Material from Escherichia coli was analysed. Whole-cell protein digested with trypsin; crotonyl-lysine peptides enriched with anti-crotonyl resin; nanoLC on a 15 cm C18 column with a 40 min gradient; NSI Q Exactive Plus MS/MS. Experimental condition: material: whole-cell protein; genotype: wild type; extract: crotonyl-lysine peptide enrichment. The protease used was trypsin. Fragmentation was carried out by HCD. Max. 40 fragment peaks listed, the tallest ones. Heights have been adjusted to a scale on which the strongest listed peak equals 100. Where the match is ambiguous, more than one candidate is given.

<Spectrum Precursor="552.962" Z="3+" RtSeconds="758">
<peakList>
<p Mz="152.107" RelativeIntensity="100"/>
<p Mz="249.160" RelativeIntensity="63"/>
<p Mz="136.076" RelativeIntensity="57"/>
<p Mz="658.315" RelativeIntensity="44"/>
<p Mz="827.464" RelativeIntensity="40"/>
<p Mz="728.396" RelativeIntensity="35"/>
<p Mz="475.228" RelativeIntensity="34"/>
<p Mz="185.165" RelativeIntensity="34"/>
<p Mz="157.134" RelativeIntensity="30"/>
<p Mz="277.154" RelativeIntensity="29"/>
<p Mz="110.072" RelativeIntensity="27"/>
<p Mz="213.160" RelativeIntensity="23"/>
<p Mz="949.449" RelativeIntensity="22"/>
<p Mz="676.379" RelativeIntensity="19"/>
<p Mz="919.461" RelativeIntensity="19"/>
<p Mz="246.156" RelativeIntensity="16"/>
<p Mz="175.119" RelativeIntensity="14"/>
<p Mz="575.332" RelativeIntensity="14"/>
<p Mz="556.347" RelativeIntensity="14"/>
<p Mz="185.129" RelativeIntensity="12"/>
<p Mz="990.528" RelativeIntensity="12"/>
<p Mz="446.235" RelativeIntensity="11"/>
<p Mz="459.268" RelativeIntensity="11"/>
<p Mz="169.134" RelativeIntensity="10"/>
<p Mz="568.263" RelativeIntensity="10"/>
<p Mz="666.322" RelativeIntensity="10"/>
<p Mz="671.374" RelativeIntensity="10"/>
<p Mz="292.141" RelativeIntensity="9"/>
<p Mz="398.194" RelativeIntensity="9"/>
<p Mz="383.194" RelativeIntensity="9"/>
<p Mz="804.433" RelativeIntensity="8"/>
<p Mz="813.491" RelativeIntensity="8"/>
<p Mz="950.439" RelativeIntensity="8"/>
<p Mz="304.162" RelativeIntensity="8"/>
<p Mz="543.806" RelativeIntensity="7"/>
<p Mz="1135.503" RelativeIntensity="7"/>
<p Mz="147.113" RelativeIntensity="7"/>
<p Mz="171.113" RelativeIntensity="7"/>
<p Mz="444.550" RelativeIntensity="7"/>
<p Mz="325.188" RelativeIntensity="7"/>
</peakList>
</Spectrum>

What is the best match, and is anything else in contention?
1) VLLK(cr)GEPGHPDAEAR - 90%

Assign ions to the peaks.
y1: 175.119
y2: 246.156
y4: 446.235
y6: 658.315
y7++: 398.194
y9: 949.449
y9++: 475.228
y11++: 568.263
y12++: 666.322
y12+++: 444.550
b2: 213.160
a2: 185.165
PGH internal: 292.141
K(cr)GE internal: 383.194
immonium H: 110.072